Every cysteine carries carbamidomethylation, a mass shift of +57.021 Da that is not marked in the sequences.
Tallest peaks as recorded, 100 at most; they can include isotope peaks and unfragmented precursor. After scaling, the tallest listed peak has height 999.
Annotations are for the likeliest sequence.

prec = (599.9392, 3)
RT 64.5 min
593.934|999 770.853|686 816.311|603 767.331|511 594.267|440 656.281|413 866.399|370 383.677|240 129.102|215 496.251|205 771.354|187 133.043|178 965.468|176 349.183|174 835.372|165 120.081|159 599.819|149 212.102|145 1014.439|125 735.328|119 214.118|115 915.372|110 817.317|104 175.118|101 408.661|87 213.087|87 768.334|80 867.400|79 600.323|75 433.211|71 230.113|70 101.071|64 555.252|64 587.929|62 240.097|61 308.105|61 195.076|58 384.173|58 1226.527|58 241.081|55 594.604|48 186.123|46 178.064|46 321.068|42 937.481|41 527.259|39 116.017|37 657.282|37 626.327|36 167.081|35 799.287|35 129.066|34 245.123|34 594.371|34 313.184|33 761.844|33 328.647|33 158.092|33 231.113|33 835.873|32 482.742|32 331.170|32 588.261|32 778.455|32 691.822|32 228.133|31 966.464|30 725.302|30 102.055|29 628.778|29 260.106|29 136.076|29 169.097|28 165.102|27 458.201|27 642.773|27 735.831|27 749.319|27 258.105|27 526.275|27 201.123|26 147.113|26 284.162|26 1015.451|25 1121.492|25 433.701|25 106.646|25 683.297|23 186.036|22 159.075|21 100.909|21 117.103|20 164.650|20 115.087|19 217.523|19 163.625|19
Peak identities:
y1 +R	175.118
y3 +SS	349.183
y4 +F	496.251
y5 +C	656.281
y5(2+)	328.647
y6 +C	816.311
y6(2+)	408.661
y7 +V	915.372
y7(2+)	458.201
y8 +V	1014.439
y10 +PD	1226.527
y11(2+) +R	691.822
y12(2+) +S	735.328
y13(2+) +A	770.853
y14(2+) +E	835.372
b2 +QE	258.105
b12(2+)	725.302
y1-NH3	158.092
y2-NH3	245.123
y3-H2O	331.170
y6-NH3	799.287
y11-NH3(2+)	683.297
y13-H2O(2+)	761.844
b2-H2O	240.097
b2-NH3	241.081
b5-NH3	555.252
b7-NH3	767.331
b7-H2O(2+)	383.677
b7-NH3(2+)	384.173
b8-NH3	866.399
b8-H2O(2+)	433.211
b8-NH3(2+)	433.701
b9-NH3	965.468
b9-H2O(2+)	482.742
b11-H2O(2+)	642.773
a1	101.071
a2	230.113
prec-H2O(3+)	593.934
internal AS	159.075
internal PD	213.087
internal VC	260.106
internal CF	308.105
internal CC	321.068
imm. E	102.055
imm. F	120.081
imm. C(cam)	133.043
prec-H2O(3+) 13C	594.267
prec-H2O(3+) 13C2	594.604
y5 13C	657.282
y12(2+) 13C	735.831
b7-NH3 13C	768.334
y13(2+) 13C	771.354
y6 13C	817.317
y14(2+) 13C	835.873
b8-NH3 13C	867.400
b9-NH3 13C	966.464
y8 13C	1015.451
Candidates, best first: {"QEASRPDVVCCFSSR": 0.99}
Mass error: +1.3 ppm | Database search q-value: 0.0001 | Organism: Mus musculus | Precursor neutral mass: 1796.796 Da | Residues the ladder does not order: P6-D7

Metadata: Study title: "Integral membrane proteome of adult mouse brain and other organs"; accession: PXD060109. Organism of origin: Mus musculus. Recorded for this sample: genotype: wild type; material: intestine; extract: integral membrane fraction (carbonate-extracted); time: adult. Protease for the digest: trypsin.